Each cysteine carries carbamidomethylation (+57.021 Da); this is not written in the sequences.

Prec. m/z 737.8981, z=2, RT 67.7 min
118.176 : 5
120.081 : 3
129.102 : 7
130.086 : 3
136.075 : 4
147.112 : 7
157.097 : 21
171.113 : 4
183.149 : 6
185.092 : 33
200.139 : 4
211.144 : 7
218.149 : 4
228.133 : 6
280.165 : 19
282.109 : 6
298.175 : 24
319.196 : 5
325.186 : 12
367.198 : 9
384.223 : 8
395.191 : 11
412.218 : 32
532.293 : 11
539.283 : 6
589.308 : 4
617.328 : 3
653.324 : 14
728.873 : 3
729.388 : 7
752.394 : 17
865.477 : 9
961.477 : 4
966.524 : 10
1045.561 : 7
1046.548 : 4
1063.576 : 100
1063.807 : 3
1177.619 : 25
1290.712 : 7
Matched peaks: 147.112 = y1 +K | 218.149 = y2 +A | 319.196 = y3 +T | 539.283 = y5 +GY | 653.324 = y6 +N | 752.394 = y7 +V | 865.477 = y8 +L | 966.524 = y9 +T | 1063.576 = y10 +P | 532.293 = y10++ | 1177.619 = y11 +N | 589.308 = y11++ | 1290.712 = y12 +L | 185.092 = b2 +SP | 298.175 = b3 +L | 412.218 = b4 +N | 129.102 = y1-H2O | 130.086 = y1-NH3 | 200.139 = y2-H2O | 1045.561 = y10-H2O | 1046.548 = y10-NH3 | 280.165 = b3-H2O | 395.191 = b4-NH3 | 157.097 = a2 | 384.223 = a4 | 729.388 = parent-NH3++ | 183.149 = int(PL-CO) | 211.144 = int(PL) | 228.133 = int(LN) | 325.186 = int(PLN) | 136.075 = imm. Y
Interpretation: SPLNPTLVNGYTAK [near certain, 99%]
Modified residues: none | Calculated mass: 1473.7827 Da | Backbone bonds with an ion: 11 of 13 | Neutral mass: 1473.782 Da | Residues the ladder does not order: S1-P2, G10-Y11

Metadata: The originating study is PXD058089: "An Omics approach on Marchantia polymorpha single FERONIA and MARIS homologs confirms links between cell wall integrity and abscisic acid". Sample organism: Marchantia polymorpha. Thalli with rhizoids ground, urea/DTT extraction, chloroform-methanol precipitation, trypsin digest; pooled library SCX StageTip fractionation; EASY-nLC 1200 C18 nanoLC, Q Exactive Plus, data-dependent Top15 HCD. Conditions of this sample: run type: fraction series; material: thallus with rhizoids; pooled conditions: Tak-1, Tak-2, Mpfer-1, Mpmri-1; extract: strong cation exchange fractionation; fraction: SCX fraction 6. The digest was prepared with trypsin. MS instrument: Q Exactive Plus | fragmentation: HCD.